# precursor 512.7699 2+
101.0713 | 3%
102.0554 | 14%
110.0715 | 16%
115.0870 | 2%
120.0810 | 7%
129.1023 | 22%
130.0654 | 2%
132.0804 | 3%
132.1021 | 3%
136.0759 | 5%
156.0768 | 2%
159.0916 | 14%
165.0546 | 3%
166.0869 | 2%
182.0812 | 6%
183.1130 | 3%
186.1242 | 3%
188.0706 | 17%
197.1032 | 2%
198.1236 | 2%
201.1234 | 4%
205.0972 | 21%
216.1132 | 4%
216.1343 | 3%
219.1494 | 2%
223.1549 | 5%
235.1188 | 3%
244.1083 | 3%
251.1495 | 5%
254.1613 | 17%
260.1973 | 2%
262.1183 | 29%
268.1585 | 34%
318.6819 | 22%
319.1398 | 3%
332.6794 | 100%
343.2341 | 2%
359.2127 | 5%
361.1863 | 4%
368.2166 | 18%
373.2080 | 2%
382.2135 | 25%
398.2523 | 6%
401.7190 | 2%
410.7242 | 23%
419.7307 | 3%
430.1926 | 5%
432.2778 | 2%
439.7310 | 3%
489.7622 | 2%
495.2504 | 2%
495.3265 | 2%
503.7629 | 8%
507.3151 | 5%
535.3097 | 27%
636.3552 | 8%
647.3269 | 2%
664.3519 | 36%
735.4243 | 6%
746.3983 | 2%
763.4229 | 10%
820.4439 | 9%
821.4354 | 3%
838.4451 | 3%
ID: GRLAHEVGW (0.99)
Molecular formula: C46H69N15O12
Monoisotopic mass: 1023.5250 Da
Precursor error: +0.2 ppm
Matched intensity: 66%
Backbone bonds with an ion: 5 of 8
Species: Homo sapiens
Measured neutral mass: 1023.525 Da
Residues whose order the peaks leave open: G1-A4
Labelled peaks: y1 205.10 | y2 262.12 | y3 361.19 | b4 398.25 | b5 535.31 | b5++ 268.16 | b6 664.35 | b6++ 332.68 | b7 763.42 | b7++ 382.21 | b8 820.44 | b8++ 410.72 | y2-H2O 244.11 | b2-NH3 197.10 | b6-NH3 647.33 | b7-NH3 746.40 | b7-H2O++ 373.21 | b8-H2O++ 401.72 | a5 507.32 | a6 636.36 | a7 735.42 | p-H2O++ 503.76 | E immonium 102.06 | H immonium 110.07 | W immonium 159.09

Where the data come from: The biological material was derived from Homo sapiens. Experimental condition: material: prefrontal cortex, sarkosyl-insoluble filament extract; clinical group: FTLD-TDP type C; extract: sarkosyl-insoluble, chymotrypsin digest; fraction: 3. Cleaved with chymotrypsin. Mass spectrometer Q Exactive Plus, fragmentation HCD.